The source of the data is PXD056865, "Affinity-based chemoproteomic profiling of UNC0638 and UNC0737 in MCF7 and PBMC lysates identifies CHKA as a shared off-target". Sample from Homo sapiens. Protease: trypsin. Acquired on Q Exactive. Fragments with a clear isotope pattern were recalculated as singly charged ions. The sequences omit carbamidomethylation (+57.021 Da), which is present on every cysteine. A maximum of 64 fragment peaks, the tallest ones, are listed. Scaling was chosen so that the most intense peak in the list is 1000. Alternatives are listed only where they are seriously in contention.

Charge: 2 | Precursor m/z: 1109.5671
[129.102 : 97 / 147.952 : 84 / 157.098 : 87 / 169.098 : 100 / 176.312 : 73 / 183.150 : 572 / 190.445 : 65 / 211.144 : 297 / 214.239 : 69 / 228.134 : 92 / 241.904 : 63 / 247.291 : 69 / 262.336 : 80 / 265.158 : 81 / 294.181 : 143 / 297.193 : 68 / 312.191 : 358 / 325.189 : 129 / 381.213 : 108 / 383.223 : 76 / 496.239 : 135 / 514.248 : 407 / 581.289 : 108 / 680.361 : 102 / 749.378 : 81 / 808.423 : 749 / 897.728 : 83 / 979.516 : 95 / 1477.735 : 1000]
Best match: (carb)-LAPITSDPTEATAVGAVEASFK
Confidence: low
Other possibilities: none in contention
Neutral mass: 2217.120 Da
Peaks accounted for:
[129.102 : 97 = a1 / 147.952 : 84 = unassigned / 157.098 : 87 = b1 / 169.098 : 100 = int. AP / 176.312 : 73 = unassigned / 183.150 : 572 = int. PI-28 / 190.445 : 65 = unassigned / 211.144 : 297 = int. PI / 214.239 : 69 = unassigned / 228.134 : 92 = b2 / 241.904 : 63 = unassigned / 247.291 : 69 = unassigned / 262.336 : 80 = unassigned / 265.158 : 81 = unassigned / 294.181 : 143 = y2 / 297.193 : 68 = a3 / 312.191 : 358 = int. PIT / 325.189 : 129 = b3 / 381.213 : 108 = y3 / 383.223 : 76 = unassigned / 496.239 : 135 = unassigned / 514.248 : 407 = int. PITSD / 581.289 : 108 = y5 / 680.361 : 102 = y6 / 749.378 : 81 = unassigned / 808.423 : 749 = y8 / 897.728 : 83 = unassigned / 979.516 : 95 = unassigned / 1477.735 : 1000 = y15]